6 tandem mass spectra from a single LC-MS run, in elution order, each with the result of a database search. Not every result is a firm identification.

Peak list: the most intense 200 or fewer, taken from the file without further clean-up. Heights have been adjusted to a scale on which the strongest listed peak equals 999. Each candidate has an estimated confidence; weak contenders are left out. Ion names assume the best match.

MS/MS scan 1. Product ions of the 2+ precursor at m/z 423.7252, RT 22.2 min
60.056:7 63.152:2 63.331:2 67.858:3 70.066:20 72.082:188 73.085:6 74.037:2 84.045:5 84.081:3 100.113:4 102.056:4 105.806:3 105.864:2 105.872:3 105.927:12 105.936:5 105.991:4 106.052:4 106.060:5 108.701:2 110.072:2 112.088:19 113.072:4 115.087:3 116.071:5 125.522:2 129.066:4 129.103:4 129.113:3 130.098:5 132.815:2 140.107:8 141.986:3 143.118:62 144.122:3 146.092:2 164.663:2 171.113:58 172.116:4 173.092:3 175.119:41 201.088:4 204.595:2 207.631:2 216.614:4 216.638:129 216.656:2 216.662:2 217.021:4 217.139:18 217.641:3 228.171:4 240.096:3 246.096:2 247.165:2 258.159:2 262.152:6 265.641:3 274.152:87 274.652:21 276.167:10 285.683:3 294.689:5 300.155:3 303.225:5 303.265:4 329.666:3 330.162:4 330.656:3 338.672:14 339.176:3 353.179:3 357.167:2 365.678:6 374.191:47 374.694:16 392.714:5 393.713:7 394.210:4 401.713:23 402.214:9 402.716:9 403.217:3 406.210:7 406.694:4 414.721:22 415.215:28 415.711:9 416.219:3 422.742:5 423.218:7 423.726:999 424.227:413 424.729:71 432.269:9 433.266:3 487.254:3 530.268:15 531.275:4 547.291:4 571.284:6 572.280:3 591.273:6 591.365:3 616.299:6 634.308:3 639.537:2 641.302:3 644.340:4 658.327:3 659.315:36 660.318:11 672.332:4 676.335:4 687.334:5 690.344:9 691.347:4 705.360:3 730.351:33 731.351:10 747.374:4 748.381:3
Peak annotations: y1 +R at 175.119, y2 +T at 276.167, y3 +R at 432.269, y4 +D at 547.291, y4 2+ at 274.152, y5 +E at 676.335, y5 2+ at 338.672, y6 +A at 747.374, y6 2+ at 374.191, b2 +VA at 171.113, b3 +E at 300.155, b5 +DR at 571.284, b6 +T at 672.332, y2-H2O at 258.159, y4-NH3 at 530.268, y4-NH3 2+ at 265.641, y5-H2O at 658.327, y5-NH3 at 659.315, y5-H2O 2+ at 329.666, y5-NH3 2+ at 330.162, y6-NH3 at 730.351, y6-NH3 2+ at 365.678, a2 at 143.118, a6 at 644.340, precursor-H2O 2+ at 414.721, precursor-NH3 2+ at 415.215, precursor 2+ at 423.726, int. AE-CO at 173.092, int. AE at 201.088, imm(V) at 72.082, imm(E-H2O) at 84.045, imm(E) at 102.056, imm(R-NH3) at 112.088, imm(R) at 129.113, imm(V) isotope at 73.085, a2 isotope at 144.122, b2 isotope at 172.116, y4 2+ isotope at 274.652, y5 2+ isotope at 339.176, y6 2+ isotope at 374.694, precursor 2+ isotope at 424.227, precursor 2+ 2nd isotope at 424.729, y4-NH3 isotope at 531.275, y5-NH3 isotope at 660.318, y6-NH3 isotope at 731.351, y6 isotope at 748.381
Best match: VAEDRTR
Confidence: very strong, 99%
Modifications: none; Elemental formula: C33H59N13O13; Theoretical neutral mass: 845.4355 Da; Mass error: +0.4 ppm; Neutral mass: 845.436 Da

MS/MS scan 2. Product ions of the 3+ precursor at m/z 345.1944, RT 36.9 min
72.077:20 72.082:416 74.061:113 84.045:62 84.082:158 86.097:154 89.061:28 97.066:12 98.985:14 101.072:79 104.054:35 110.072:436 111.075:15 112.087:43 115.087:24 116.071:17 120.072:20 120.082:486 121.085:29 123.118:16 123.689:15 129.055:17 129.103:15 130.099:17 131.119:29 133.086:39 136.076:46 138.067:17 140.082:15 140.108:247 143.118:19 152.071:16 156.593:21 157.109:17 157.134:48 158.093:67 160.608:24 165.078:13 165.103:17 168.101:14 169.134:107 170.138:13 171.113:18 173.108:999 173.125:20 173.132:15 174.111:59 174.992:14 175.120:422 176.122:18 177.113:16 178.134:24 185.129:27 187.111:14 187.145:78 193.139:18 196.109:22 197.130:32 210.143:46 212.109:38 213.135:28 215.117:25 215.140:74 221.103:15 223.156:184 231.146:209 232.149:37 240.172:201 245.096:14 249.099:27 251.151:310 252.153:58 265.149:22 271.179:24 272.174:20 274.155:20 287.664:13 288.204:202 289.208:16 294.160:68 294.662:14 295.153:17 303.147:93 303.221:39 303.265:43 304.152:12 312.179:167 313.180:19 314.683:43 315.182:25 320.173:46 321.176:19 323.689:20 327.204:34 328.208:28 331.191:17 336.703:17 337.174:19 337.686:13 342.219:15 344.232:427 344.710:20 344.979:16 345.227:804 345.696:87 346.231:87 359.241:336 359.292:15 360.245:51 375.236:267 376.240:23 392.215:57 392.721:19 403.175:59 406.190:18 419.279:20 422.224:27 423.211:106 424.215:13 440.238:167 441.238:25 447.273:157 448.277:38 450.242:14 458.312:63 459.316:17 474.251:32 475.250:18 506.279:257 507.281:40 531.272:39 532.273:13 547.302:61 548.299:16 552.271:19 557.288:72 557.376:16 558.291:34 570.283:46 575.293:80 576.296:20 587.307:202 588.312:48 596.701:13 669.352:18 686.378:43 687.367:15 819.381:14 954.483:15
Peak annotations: y1 +R at 175.120, y2 +H at 312.179, y2 2+ at 156.593, y3 +Q at 440.238, y4 +F at 587.307, y4 2+ at 294.160, y5 +V at 686.378, y6 2+ +P at 392.215, b2 +HL at 251.151, b4 +PV at 447.273, y1-H2O at 157.109, y1-NH3 at 158.093, y2-NH3 at 295.153, y3-NH3 at 423.211, y3-NH3 2+ at 212.109, y4-NH3 at 570.283, y5-NH3 at 669.352, a2 at 223.156, a4 at 419.279, int. PV-CO at 169.134, int. PV at 197.130, imm(V) at 72.082, imm(Q-NH3) at 84.045, imm(L/I) at 86.097, imm(Q) at 101.072, imm(H) at 110.072, imm(R-NH3) at 112.087, imm(F) at 120.082, imm(H) isotope at 111.075, imm(F) isotope at 121.085, int. PV-CO isotope at 170.138, y1 isotope at 176.122, b2 isotope at 252.153, y4 2+ isotope at 294.662, y2 isotope at 313.180, y3-NH3 isotope at 424.215, y3 isotope at 441.238, b4 isotope at 448.277, y4 isotope at 588.312
Best match: HLPVFQHR
Confidence: very strong, 99%
Modifications: none; Elemental formula: C48H72N16O10; Theoretical neutral mass: 1032.5617 Da; Mass error: -0.3 ppm; Neutral mass: 1032.561 Da
Likely also present: YRPGTVALR/3 at m/z 344.87, with y2 at 288.204, b2 at 320.173, y3 at 359.241, y4 at 458.312, b4 at 474.251, b5 at 575.293

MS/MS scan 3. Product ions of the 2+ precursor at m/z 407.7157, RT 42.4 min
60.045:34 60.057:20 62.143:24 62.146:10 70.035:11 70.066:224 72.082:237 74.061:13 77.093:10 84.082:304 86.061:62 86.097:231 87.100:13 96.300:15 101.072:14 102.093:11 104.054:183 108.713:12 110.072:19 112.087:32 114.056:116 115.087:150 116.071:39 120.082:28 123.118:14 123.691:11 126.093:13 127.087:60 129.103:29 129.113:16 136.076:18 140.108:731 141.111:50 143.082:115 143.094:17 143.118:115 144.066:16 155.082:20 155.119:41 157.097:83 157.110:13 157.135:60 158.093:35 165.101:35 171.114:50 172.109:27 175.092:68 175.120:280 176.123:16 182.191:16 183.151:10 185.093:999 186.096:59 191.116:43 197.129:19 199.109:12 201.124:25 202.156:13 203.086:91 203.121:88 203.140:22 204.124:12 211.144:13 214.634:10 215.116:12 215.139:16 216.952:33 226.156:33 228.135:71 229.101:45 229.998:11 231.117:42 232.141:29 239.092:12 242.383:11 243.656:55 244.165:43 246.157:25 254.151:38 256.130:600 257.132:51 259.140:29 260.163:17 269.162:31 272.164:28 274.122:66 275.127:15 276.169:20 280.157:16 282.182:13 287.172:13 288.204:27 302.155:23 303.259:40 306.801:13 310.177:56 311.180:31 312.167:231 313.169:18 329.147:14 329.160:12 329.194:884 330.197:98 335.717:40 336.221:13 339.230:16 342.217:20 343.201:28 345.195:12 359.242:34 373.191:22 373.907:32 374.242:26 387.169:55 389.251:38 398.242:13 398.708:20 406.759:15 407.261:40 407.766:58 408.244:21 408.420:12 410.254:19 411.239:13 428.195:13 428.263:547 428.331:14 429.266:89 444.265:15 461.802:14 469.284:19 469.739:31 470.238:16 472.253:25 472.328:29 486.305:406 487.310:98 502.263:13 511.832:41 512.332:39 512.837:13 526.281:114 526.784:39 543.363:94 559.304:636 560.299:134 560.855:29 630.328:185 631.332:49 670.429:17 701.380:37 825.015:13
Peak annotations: y1 +R at 175.120, y2 +G at 232.141, y3 +P at 329.194, y4 +V at 428.263, y4 2+ at 214.634, y5 +M at 559.304, y5 2+ at 280.157, y7 +AA at 701.380, b1 +[Acetyl]-A at 114.056, b2 +A at 185.093, b3 +A at 256.130, b4 +M at 387.169, y1-H2O at 157.110, y1-NH3 at 158.093, y2-NH3 at 215.116, y3-NH3 at 312.167, y4-H2O at 410.254, y4-NH3 at 411.239, a1 at 86.061, a2 at 157.097, a3 at 228.135, precursor-H2O 2+ at 398.708, int. AA-CO at 115.087, int. PG-CO at 127.087, int. AA at 143.082, int. PG at 155.082, int. AM-CO at 175.092, int. VP at 197.129, int. AM at 203.086, int. MV-CO at 203.121, int. MV at 231.117, int. VPG at 254.151, int. AAM at 274.122, int. AMV at 302.155, int. AAMV at 373.191, imm(P) at 70.066, imm(V) at 72.082, imm(M) at 104.054, imm(R-NH3) at 112.087, imm(R) at 129.113, y1 isotope at 176.123, b2 isotope at 186.096, int. MV-CO isotope at 204.124, b3 isotope at 257.132, int. AAM isotope at 275.127, y3-NH3 isotope at 313.169, y3 isotope at 330.197, y4 isotope at 429.266
Best match: [Acetyl]-AAAMVPGR
Confidence: very strong, 99%
Modifications: acetylation on the N-terminus; Elemental formula: C34H59N11O10S; Theoretical neutral mass: 813.4167 Da; Mass error: +0.2 ppm; Neutral mass: 813.417 Da

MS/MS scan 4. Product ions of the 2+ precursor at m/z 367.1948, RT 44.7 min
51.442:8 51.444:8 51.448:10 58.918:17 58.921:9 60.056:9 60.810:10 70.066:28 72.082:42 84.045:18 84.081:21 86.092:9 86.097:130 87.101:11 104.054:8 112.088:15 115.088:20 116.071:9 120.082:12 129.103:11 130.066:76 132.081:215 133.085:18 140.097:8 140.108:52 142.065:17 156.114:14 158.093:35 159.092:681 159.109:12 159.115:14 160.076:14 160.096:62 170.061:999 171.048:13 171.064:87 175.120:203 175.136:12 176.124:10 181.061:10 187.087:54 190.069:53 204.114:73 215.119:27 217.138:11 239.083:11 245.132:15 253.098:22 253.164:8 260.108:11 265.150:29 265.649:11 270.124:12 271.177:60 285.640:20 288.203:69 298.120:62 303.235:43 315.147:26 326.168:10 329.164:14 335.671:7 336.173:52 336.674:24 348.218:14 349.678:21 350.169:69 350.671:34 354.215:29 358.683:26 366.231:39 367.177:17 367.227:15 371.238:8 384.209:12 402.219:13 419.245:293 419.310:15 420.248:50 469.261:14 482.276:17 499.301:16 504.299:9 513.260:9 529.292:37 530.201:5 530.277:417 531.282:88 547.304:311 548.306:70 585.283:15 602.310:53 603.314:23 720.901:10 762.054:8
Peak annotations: no assignments
Best match: not identified
Neutral mass: 732.375 Da

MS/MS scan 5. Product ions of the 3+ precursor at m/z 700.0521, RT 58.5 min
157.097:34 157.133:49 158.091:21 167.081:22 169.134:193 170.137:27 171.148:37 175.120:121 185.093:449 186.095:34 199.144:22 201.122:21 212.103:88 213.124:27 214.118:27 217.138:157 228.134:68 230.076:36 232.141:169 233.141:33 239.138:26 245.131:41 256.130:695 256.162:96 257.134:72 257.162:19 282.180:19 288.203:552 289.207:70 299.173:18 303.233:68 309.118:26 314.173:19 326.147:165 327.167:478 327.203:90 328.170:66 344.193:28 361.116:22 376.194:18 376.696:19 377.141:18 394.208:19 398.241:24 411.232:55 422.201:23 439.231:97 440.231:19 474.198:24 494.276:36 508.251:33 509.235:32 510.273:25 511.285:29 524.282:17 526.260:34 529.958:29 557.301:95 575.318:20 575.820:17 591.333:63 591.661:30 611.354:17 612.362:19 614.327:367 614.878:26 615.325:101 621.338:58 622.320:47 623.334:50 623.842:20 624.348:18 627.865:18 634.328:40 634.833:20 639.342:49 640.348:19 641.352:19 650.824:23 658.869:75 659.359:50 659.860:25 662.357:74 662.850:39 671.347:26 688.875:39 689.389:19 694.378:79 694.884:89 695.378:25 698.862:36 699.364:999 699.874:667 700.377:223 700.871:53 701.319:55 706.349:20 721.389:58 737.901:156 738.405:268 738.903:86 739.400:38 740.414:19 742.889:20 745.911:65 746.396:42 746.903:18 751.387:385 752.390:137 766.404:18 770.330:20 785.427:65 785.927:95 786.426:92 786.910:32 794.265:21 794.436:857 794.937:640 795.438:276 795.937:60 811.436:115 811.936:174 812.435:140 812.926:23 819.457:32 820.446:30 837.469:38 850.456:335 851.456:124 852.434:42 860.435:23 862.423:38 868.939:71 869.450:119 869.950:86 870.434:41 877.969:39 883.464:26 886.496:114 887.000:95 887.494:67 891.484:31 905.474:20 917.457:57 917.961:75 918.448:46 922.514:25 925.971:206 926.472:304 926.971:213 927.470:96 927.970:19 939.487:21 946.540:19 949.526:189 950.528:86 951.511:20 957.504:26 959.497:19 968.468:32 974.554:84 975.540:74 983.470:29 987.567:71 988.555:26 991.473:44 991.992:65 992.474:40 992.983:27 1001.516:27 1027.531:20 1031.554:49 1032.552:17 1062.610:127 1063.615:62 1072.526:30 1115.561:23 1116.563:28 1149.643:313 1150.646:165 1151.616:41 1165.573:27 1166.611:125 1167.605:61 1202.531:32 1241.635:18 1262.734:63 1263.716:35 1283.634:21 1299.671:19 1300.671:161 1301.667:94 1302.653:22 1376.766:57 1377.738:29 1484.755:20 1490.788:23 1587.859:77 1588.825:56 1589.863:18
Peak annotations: no assignments
Best match: none found
Neutral mass: 2097.134 Da

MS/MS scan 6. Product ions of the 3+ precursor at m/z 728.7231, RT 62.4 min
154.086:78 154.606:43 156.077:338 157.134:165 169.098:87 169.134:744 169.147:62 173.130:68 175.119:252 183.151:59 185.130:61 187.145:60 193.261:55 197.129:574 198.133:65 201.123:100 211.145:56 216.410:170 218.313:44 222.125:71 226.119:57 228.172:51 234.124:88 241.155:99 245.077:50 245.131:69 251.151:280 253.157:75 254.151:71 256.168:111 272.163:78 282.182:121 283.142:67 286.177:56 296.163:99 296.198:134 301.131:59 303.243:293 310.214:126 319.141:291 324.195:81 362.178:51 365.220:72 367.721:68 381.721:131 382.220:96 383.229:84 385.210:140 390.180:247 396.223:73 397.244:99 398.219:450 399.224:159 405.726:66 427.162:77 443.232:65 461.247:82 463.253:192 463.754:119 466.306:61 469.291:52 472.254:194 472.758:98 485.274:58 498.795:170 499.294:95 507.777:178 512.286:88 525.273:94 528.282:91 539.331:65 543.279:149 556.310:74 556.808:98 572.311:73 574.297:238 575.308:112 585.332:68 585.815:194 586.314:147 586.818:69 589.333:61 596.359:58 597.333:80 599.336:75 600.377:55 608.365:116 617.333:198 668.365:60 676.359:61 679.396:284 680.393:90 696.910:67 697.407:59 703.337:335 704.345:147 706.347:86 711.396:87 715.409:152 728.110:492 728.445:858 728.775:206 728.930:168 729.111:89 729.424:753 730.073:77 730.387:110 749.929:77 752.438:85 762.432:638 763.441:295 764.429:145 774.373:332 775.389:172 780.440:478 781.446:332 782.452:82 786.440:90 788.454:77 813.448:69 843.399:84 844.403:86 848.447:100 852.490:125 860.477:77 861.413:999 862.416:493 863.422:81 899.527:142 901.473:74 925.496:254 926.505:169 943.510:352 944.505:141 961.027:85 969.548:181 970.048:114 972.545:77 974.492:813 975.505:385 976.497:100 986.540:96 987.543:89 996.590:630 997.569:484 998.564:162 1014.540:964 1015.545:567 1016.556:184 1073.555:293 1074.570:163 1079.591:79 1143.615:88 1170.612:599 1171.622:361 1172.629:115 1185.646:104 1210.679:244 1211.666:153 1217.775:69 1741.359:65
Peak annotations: no assignments
Best match: not identified
Neutral mass: 2183.147 Da

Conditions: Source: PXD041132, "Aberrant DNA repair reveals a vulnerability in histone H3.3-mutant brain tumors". This one is from Homo sapiens. The study asks how pediatric glioma histone H3.3 mutations (K27M, G34R, G34V) affect histone modifications alongside aberrant DNA repair. U2OS cells expressing SNAP-tagged wild-type or mutant H3.3 were extracted, and histone bands were profiled for post-translational modifications by label-free LC-MS/MS, with solvent blanks included. Recorded for this sample: strain: U2OS; material: cells (histone gel bands from total extract). Cleavage enzyme: trypsin. Acquisition: HCD on Q Exactive HF.